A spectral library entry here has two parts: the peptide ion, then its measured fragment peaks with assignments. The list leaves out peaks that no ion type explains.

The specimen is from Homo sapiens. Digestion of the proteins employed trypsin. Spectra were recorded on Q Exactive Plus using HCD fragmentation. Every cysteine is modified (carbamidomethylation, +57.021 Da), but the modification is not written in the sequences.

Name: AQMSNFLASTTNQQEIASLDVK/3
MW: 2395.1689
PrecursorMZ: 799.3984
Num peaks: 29
120.081 321 immonium F
129.102 565 y1-18
130.086 134 y1-17
147.113 301 y1
183.077 329 b2-17
200.103 999 b2
201.124 149 SL internal
216.100 144 TN internal
243.110 152 NQ internal
246.182 327 y2
349.152 144 SNF internal
361.210 273 y3
474.293 127 y4
492.774 132 y9-18(2+)
532.226 133 b5
561.324 808 y5
632.362 986 y6
679.279 255 b6
745.449 595 y7
775.356 162 b7-17
792.374 220 b7
874.491 720 y8
985.519 193 y9-17
1002.551 613 y9
1130.602 158 y10
1244.646 253 y11
1345.698 198 y12
1533.767 153 y14
1604.795 154 y15
P(correct): 99%

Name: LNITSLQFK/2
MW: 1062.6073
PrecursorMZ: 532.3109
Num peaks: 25
120.081 190 immonium F
129.103 80 y1-18
147.114 49 y1
173.128 104 SL-28 internal
183.113 220 SL-18 internal
187.145 51 IT-28 internal
200.139 215 a2
201.124 101 SL internal
211.108 228 b2-17
215.141 79 IT internal
228.134 999 b2
242.152 46 LQ internal
294.182 172 y2
329.182 118 NIT internal
404.227 62 y3-18
405.214 44 y3-17
422.243 72 y3
425.241 97 b4-17
430.232 45 TSLQ internal
535.325 91 y4
622.355 454 y5
723.403 792 y6
836.489 573 y7
933.518 68 y8-17
950.530 241 y8
P(correct): 99%

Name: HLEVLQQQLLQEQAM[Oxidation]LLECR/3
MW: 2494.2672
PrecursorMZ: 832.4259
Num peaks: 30
110.072 563 immonium H
175.119 262 y1
242.150 356 LQ internal
257.126 433 QQ internal
258.110 400 QE internal
335.151 575 y2
424.735 362 b7(2+)
464.191 940 y3
479.262 270 b4
488.765 563 b8(2+)
545.312 434 b9(2+)
577.275 661 y4
592.345 685 b5
690.357 412 y5
720.400 999 b6
760.376 262 y12(2+)
824.401 461 y13(2+)
829.958 297 b14(2+)
837.396 488 y6
844.439 362 y7-64
848.462 300 b7
908.438 652 y7
976.527 984 b8
1036.500 569 y8
1089.610 980 b9
1165.519 418 y9
1202.685 564 b10
1229.587 312 y10-64
1293.601 680 y10
1406.698 268 y11
P(correct): 99%

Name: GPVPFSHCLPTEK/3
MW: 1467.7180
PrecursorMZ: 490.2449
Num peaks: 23
110.071 155 immonium H
120.081 117 immonium F
127.087 699 a2
129.102 229 y1-18
130.086 132 y1-17
133.043 140 immonium C(cam)
147.113 182 y1
155.082 999 b2
169.134 158 PV-28 internal
197.129 83 PV internal
226.155 156 a3
254.149 149 b3
344.198 86 VPF internal
442.717 99 y7(2+)
474.257 148 y4
559.773 106 y9(2+)
599.295 105 y10-18(2+)
608.294 835 y10(2+)
657.823 111 y11(2+)
742.335 94 PFSHCL internal
747.376 130 y6
971.469 170 y8
1118.549 80 y9
P(correct): 99%

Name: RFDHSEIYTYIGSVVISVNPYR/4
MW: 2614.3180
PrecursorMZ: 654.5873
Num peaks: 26
110.071 73 immonium H
120.081 136 immonium F
136.075 313 immonium Y
173.128 61 IS-28 internal
175.118 65 y1
201.123 89 IS internal
213.158 77 VI internal
435.232 133 y3
549.278 242 y4
566.264 799 b9-18(2+)
575.267 353 b9(2+)
643.302 123 b5
647.797 618 b10-18(2+)
656.804 414 b10(2+)
713.345 153 b11(2+)
713.848 241 b11(2+)+i
735.376 999 y6
741.852 347 b12(2+)
776.361 505 b13-18(2+)
776.868 625 b13-17(2+)
785.382 177 b13(2+)
825.904 172 b14-18(2+)
848.460 677 y7
884.456 130 b15(2+)
885.432 184 b7
947.530 290 y8
P(correct): 99%